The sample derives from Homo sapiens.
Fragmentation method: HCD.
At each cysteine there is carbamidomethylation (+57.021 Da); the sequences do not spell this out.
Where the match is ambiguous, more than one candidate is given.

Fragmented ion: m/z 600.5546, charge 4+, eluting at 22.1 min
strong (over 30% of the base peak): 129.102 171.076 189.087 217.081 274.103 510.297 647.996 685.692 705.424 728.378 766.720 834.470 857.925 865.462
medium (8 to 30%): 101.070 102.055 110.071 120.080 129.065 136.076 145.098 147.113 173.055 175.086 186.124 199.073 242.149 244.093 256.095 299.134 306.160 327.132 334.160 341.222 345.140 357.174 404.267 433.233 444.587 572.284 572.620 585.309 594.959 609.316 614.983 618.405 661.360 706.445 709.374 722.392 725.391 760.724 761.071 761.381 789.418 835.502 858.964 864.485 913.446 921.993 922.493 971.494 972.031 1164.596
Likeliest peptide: TDGALVQHQEWDGKESTITRK
Estimated probability: 99%
Competing matches: none in contention
Modified residues: none | Monoisotopic mass: 2398.1877 Da | Error: +0.7 ppm | Neutral mass: 2398.189 Da | Order not shown by the fragments: V6-Q7, H8-D12, G13-K14, S16-I18, T19-R20
Peak identities: 147.113 = y1; 404.267 = y3; 705.424 = y6; 834.470 = y7; 510.297 = y9^2; 857.925 = y14^2; 572.284 = y14^3; 971.494 = y16^2; 647.996 = y16^3; 685.692 = y17^3; 709.374 = y18^3; 728.378 = y19^3; 766.720 = y20^3; 217.081 = b2; 274.103 = b3; 345.140 = b4; 129.102 = y1-H2O; 913.446 = y15-NH3^2; 199.073 = b2-H2O; 256.095 = b3-H2O; 327.132 = b4-H2O; 189.087 = a2; 129.065 = int. GA; 173.055 = int. DG; 186.124 = int. GK; 242.149 = int. GAL; 244.093 = int. DGA; 357.174 = int. DGAL; 101.070 = imm(Q); 102.055 = imm(E); 110.071 = imm(H); 572.620 = y14^3 iso1